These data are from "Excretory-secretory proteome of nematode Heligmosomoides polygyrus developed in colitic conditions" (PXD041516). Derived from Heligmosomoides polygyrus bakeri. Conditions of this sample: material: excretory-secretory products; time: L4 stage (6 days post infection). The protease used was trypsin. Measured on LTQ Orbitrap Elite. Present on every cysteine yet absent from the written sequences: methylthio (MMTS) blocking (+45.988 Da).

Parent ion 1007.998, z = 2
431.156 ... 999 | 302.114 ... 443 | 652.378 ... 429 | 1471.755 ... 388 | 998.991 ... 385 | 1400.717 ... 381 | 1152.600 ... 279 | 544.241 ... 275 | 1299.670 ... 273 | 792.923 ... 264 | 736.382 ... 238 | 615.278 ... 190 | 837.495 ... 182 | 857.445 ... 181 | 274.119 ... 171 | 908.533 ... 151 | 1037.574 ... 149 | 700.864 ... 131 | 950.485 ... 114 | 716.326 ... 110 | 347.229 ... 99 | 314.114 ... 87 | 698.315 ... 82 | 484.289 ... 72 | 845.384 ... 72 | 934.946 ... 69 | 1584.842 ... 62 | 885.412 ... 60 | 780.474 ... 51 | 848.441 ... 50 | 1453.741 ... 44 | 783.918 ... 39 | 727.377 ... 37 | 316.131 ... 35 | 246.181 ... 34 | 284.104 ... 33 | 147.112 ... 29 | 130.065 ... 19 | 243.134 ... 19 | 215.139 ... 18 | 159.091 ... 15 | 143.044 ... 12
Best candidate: DWEIATFDEAGKPAHTVK - confident
Modifications: none | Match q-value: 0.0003
Matched peaks:
  147.112 y1
  246.181 y2
  347.229 y3
  484.289 y4
  652.378 y6
  780.474 y7
  837.495 y8
  908.533 y9
  1037.574 y10
  1152.600 y11
  1299.670 y12
  1400.717 y13
  700.864 y13^2+
  1471.755 y14
  736.382 y14^2+
  1584.842 y15
  792.923 y15^2+
  857.445 y16^2+
  950.485 y17^2+
  302.114 b2
  431.156 b3
  544.241 b4
  615.278 b5
  716.326 b6
  885.412 b16^2+
  934.946 b17^2+
  1453.741 y14-H2O
  727.377 y14-H2O^2+
  783.918 y15-H2O^2+
  848.441 y16-H2O^2+
  284.104 b2-H2O
  698.315 b6-H2O
  845.384 b7-H2O
  274.119 a2
  998.991 precursor-H2O^2+
  215.139 int EI-CO
  243.134 int EI
  316.131 int WE
  159.091 imm W